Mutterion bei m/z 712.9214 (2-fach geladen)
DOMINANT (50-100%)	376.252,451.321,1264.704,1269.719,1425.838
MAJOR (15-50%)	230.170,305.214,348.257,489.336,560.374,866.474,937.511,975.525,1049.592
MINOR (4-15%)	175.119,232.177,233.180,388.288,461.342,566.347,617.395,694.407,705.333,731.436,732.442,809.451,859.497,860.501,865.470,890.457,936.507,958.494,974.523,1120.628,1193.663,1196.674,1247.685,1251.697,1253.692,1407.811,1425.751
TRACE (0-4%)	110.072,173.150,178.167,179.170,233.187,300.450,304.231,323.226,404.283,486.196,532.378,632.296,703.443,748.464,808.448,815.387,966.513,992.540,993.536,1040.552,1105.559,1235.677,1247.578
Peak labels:
376.252 → b1
451.321 → y1
489.336 → b2
305.214 → cleaved tag
560.374 → b3
348.257 → a1
1049.592 → y7
566.347 → y2
694.407 → y3
865.470 → y5
617.395 → b4
974.523 → b7
461.342 → a2
936.507 → y6
731.436 → b5
859.497 → b6
703.443 → a5
532.378 → a3
808.448 → y4
Sequence: (+304.21)-ALAGNQDK(+304.21) [99%]
PTMs: a TMTpro tag on the N-terminus and a TMTpro tag on K8 | Chemical formula: C49[13C]14H107N13[15N]4O19 | Theoretical neutral mass: 1423.8280 Da | Matched intensity: 40% | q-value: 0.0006 | Organism: Homo sapiens | Observed mass: 1423.828 Da | Stretches of unproven order: none

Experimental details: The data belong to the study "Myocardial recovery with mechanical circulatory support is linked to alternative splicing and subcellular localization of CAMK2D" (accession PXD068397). The sample comes from Homo sapiens. Digested with trypsin. Recorded on Q Exactive HF-X. Fragment peaks have been charge-reduced to 1+ wherever their charge could be determined.